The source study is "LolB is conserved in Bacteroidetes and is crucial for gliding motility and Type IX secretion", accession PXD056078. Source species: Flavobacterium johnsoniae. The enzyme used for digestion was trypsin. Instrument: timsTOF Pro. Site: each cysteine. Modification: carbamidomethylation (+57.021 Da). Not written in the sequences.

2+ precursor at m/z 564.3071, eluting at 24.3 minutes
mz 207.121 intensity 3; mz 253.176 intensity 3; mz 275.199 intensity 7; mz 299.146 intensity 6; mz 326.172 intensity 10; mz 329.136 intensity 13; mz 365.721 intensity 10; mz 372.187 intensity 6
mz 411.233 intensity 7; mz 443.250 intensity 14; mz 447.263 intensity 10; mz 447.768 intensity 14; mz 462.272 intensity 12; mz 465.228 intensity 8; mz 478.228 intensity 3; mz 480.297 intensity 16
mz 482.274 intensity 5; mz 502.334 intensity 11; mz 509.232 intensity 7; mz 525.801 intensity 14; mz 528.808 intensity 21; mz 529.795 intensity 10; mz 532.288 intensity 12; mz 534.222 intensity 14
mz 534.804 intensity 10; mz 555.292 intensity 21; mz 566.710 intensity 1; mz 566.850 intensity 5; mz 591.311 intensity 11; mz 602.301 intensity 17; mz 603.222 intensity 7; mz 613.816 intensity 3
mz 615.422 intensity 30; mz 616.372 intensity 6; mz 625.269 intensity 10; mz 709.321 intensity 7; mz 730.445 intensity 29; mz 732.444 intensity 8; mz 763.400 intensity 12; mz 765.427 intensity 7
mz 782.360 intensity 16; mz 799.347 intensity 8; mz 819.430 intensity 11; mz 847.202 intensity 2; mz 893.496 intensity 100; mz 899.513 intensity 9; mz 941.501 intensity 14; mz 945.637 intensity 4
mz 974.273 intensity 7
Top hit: AYYDLNIKK
Certainty: fairly confident, 95%
Runners-up: none close
Molecular formula: C53H82N12O15 | Precursor error: -2.3 ppm | Bond coverage: 4 of 8 | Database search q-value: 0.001 | Source protein: Translocation and assembly module TamB C-terminal domain-containing protein (SAMN05444388_11394, A0A1M5UCF7) | Protein's organism: Flavobacterium johnsoniae | Order not shown by the fragments: A1-Y2, N6-K9
Annotation:
502.334 → y(4)
615.422 → y(5)
730.445 → y(6)
365.721 → y(6)++
893.496 → y(7)
447.263 → y(7)++